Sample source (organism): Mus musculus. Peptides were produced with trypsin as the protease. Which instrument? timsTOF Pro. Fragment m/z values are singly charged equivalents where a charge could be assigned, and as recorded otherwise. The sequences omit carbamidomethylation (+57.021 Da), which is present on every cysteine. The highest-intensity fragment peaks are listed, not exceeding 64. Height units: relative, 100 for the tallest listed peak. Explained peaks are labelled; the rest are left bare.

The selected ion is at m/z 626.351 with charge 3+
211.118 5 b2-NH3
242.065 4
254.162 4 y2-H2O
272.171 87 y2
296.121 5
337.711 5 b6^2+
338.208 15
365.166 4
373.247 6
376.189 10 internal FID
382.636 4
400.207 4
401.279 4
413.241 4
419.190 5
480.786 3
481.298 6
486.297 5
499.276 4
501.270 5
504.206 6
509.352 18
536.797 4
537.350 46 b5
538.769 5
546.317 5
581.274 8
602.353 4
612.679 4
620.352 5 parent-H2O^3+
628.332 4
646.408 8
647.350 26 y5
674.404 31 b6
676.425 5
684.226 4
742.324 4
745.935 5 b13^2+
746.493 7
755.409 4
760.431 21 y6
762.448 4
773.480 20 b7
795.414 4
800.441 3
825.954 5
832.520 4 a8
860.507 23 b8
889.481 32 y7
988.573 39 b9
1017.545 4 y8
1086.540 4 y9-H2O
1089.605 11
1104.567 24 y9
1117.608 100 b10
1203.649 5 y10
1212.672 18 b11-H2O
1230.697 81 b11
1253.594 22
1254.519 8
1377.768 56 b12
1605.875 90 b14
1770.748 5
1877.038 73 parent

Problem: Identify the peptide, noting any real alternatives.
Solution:
1) ARPVLHVSQEIFIDPR [secure]

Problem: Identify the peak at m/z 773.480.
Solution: m/z 773.480 is identified as b7, representing the first 7 residues (ARPVLHV), charge 1+.

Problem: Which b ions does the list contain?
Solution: b5, b6, b7, b8, b9, b10, b11, b12, b13 and b14.

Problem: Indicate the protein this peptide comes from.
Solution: Integrin alpha-7 (Itga7, Q61738), residues 515 to 530.

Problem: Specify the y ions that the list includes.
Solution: y2, y5, y6, y7, y8, y9 and y10.